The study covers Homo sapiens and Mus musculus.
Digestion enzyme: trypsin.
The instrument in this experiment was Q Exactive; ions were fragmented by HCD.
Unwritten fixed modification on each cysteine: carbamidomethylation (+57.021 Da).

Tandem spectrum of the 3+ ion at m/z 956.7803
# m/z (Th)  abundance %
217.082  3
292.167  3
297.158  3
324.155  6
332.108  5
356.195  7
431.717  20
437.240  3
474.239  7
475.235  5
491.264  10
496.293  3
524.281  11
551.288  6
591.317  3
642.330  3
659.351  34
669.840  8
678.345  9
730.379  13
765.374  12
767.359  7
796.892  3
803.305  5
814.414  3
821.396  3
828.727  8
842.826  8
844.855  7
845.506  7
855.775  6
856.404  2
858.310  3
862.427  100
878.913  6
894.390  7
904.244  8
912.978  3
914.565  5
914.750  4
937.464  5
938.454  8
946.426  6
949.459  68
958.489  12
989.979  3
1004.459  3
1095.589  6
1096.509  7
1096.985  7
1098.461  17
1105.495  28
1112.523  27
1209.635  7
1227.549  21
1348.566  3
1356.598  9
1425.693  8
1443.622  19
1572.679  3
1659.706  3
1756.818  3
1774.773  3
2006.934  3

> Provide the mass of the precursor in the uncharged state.
Multiplying (m/z − 1.00728) by 3 gives a neutral mass of 2867.319 Da.

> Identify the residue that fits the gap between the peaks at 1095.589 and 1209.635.
The gap is 114.046, which matches asparagine (N), residue mass 114.043.

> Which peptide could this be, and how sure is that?
YKAQPAPPELNSESEDYSPSSSETVR
How sure: 99%

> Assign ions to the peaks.
862.427 (y8); 949.459 (y9); 659.351 (b6); 1105.495 (y20 2+); 1112.523 (y10); 1227.549 (y11); 431.717 (y8 2+); 1443.622 (y13); 765.374 (y7); 491.264 (b4); 1356.598 (y12); 678.345 (y6); 1425.693 (b13); 474.239 (b4-NH3); 1096.985 (y20-NH3 2+); 1209.635 (b11); 324.155 (internal-PPE); 1095.589 (b10); 551.288 (internal-PPELN); 878.913 (b16 2+); 475.235 (y9 2+); 332.108 (internal-SED); 292.167 (b2); 1572.679 (y14); 1659.706 (y15); 2006.934 (b18); 217.082 (internal-SE); 591.317 (y5); 297.158 (internal-AQP); 1756.818 (b16); 642.330 (b6-NH3); 437.240 (internal-PPEL); 821.396 (b15 2+)

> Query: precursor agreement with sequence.
The m/z should be 956.7772 in theory, so the error is +3.3 ppm.

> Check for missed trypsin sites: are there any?
The enzyme failed to cut after K2, giving a count of 1.

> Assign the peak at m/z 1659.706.
m/z 1659.706: y15, the last 15 residues (SESEDYSPSSSETVR), charge 1+.